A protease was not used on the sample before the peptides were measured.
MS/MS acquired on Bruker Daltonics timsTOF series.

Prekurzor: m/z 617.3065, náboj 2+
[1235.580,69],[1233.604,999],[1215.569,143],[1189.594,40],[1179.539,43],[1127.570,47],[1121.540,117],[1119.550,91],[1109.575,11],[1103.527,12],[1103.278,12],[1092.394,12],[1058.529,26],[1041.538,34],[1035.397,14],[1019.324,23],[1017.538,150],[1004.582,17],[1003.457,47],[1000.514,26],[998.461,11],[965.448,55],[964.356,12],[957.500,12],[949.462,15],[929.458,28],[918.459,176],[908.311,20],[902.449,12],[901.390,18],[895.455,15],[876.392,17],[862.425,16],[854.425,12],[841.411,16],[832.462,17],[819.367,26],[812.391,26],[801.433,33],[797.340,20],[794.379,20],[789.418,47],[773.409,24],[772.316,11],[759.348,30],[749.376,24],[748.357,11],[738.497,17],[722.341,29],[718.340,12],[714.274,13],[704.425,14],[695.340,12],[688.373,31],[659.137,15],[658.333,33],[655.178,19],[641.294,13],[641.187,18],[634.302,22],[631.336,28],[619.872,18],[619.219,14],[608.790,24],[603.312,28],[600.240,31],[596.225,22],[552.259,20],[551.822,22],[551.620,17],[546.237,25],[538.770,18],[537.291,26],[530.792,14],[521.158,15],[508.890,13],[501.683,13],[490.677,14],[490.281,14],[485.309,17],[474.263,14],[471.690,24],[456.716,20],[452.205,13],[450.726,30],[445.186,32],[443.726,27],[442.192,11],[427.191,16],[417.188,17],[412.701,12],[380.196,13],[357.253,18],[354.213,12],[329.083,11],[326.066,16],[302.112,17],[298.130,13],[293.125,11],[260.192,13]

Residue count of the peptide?
10 residues long.

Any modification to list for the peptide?
The answer is no.

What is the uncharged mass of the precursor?
Evaluating 2 × (m/z − 1.00728) gives 1232.598 Da.

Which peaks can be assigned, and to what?
precursor	1233.604
y7	918.459
y8	1017.538
b8	965.448
y6	789.418
b4	445.186
y5	688.373
y7-H2O^2	450.726
y8-NH3	1000.514
b5	546.237
precursor-NH3^2	608.790
a4	417.188
y3-NH3	380.196

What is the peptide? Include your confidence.
SEVETKYQHL
Reliability: almost certain
Runners-up: none

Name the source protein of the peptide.
Early endosome antigen 1 (EEA1, Q15075), residues 382 to 391.

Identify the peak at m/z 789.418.
That's y6 at m/z 789.418, in other words the last 6 residues (TKYQHL), charge 1+.